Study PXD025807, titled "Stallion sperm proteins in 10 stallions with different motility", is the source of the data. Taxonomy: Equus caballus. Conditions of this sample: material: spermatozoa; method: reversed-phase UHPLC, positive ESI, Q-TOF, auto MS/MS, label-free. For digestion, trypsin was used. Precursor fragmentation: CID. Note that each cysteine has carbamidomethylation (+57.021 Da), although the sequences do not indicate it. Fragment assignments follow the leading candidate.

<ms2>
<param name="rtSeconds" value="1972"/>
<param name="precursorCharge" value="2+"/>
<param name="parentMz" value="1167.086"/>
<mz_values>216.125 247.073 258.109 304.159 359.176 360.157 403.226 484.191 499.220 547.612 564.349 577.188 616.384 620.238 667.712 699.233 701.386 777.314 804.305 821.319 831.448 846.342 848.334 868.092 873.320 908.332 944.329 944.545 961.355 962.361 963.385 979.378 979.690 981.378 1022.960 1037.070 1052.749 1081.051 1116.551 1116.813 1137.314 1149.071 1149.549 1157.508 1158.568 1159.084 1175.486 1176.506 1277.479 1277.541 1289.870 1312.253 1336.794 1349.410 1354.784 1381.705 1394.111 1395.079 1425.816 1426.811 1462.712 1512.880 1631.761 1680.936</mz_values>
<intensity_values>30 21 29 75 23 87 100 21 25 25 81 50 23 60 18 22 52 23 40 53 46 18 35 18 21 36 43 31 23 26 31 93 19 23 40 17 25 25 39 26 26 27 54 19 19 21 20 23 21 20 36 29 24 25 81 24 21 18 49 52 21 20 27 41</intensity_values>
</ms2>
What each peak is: y2 +ER 304.159, y3 +V 403.226, y7 831.448, y8 +I 944.545, y12 1354.784, y13 +A 1425.816, y14 +S 1512.880, b3 +LMD 360.157, b5 +ME 620.238, b7 +NS 821.319, b8 +S 908.332, b9 +A 979.378, b11 +PV 1175.486, b15 1631.761, y12-H2O 1336.794, b9-H2O 961.355, b9-NH3 962.361, b11-H2O 1157.508, p-NH3++ 1158.568, int. MD 247.073, y13 isotope 1426.811
Proposed peptide: LMDMENSSAPVTLIESVLVER
Estimated confidence: very high, 99%
Formula: C99H169N25O35S2 | Calculated monoisotopic mass: 2332.1654 Da | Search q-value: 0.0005 | Protein's organism: Equus caballus | Precursor neutral mass: 2332.157 Da | Order not fixed by the main ion series: L1-D3, M4-E5, N6-S7, P10-V11, T12-L13, S16-L18, E20-R21